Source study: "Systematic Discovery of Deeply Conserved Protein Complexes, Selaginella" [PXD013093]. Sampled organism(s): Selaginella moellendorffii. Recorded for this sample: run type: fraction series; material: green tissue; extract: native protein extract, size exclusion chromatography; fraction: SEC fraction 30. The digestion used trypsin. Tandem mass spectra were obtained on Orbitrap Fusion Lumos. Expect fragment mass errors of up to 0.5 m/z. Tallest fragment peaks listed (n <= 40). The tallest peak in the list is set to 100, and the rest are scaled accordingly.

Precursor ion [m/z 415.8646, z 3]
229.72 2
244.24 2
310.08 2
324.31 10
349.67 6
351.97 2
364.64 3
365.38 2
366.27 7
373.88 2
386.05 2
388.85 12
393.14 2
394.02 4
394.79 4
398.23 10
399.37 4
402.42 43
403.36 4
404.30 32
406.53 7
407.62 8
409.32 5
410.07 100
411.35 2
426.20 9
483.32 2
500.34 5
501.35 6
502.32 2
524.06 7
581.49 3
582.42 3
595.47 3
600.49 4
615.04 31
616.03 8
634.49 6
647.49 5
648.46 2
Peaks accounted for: y5 = 647.49 | y5 2+ = 324.31 | y7 2+ = 402.42 | y9 2+ = 524.06 | b4-NH3 = 426.20 | precursor-H2O 3+ = 410.07 | y5 13C = 648.46
Proposed sequence: QAGWGVM[Oxidation]TSHR (confidence 99%)
Modifications: oxidation on M7; Theoretical neutral mass: 1244.5720 Da; Mass error: -0.1 ppm; Bonds covered: 3 of 10; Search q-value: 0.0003; Observed mass: 1244.572 Da; Order not fixed by the main ion series: Q1-A2, G3-W4, G5-V6, M7-R11